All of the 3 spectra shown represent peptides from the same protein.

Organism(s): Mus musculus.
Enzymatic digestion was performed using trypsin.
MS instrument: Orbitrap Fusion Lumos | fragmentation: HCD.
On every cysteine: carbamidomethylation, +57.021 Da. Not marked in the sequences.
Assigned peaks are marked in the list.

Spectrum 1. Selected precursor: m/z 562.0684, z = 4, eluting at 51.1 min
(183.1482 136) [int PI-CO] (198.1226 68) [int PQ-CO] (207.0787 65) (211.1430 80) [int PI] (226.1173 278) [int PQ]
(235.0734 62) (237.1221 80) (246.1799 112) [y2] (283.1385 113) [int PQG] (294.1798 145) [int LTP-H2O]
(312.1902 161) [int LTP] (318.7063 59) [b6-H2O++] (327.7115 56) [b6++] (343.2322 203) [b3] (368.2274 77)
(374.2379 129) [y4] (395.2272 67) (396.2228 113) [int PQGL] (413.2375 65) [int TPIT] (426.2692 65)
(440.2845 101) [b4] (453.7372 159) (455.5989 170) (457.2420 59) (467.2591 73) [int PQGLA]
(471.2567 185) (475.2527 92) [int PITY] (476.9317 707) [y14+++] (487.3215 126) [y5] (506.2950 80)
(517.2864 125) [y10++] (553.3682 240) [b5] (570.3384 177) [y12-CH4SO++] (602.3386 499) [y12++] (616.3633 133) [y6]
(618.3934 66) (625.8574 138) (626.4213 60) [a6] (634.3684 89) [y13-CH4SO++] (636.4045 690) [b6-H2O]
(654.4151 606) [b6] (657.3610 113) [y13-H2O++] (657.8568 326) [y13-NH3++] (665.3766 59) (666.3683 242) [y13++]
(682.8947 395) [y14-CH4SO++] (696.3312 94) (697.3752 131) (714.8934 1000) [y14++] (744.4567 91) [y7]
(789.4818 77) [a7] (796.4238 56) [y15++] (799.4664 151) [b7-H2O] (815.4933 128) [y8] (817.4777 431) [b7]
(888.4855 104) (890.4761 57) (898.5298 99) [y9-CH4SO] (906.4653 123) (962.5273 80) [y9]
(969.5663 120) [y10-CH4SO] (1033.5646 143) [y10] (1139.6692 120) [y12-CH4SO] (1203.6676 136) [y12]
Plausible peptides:
#1 KLTPITYPQGLAM[+15.9949]AKEIGAVK | confident, 99%

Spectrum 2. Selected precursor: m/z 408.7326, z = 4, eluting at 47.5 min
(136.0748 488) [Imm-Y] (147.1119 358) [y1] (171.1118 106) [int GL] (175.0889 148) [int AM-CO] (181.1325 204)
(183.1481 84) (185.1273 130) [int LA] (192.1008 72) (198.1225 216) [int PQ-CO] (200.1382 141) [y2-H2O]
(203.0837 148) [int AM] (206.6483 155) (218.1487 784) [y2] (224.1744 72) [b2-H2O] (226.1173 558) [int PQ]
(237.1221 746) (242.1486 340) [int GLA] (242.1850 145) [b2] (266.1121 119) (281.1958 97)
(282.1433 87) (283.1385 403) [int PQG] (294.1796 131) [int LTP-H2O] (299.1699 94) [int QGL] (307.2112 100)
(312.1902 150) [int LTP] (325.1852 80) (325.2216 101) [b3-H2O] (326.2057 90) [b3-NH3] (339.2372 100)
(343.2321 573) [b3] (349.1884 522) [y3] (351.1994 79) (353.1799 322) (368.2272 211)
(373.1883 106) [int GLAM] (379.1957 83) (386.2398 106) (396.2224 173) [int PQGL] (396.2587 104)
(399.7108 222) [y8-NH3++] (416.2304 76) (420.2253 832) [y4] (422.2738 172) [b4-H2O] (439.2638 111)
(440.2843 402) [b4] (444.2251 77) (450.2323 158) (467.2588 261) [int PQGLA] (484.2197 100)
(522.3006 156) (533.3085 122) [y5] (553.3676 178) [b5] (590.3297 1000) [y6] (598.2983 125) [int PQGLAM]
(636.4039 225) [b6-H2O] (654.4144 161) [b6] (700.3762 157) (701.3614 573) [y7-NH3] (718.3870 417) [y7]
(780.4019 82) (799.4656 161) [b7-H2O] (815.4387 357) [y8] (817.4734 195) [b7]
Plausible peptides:
#1 KLTPITYPQGLAMAK | confident, 99%

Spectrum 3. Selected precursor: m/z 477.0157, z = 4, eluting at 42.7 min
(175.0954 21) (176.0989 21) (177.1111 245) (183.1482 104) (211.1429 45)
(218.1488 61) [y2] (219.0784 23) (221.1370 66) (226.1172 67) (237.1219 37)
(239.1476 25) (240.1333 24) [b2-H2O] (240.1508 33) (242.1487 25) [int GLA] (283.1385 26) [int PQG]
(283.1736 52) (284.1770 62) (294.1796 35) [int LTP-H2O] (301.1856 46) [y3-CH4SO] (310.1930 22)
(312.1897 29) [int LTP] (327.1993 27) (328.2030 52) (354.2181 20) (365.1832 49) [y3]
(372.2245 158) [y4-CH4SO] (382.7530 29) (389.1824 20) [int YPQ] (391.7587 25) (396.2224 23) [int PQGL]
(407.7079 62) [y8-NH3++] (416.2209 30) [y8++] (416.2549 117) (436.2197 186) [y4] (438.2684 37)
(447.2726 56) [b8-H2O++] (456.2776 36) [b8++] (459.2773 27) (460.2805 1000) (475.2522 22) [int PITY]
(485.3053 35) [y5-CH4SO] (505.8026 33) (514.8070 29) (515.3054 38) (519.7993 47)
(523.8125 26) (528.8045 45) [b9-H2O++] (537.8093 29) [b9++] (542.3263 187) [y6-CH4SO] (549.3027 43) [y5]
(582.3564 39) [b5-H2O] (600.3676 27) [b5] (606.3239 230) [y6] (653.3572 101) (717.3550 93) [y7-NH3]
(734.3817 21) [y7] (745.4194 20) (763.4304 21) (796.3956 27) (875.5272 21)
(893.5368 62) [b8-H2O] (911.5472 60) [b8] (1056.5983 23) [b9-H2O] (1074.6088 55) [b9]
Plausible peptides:
#1 EKKLTPITYPQGLAM[+15.9949]AK | confident, 99%

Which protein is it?
Ras-related C3 botulinum toxin substrate 1 (Rac1, P63001).

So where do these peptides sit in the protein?
EKKLTPITYPQGLAMAK (131-147), KLTPITYPQGLAMAK (133-147), KLTPITYPQGLAMAKEIGAVK (133-153).

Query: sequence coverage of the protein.
Out of 192 residues, 23; that is 12%.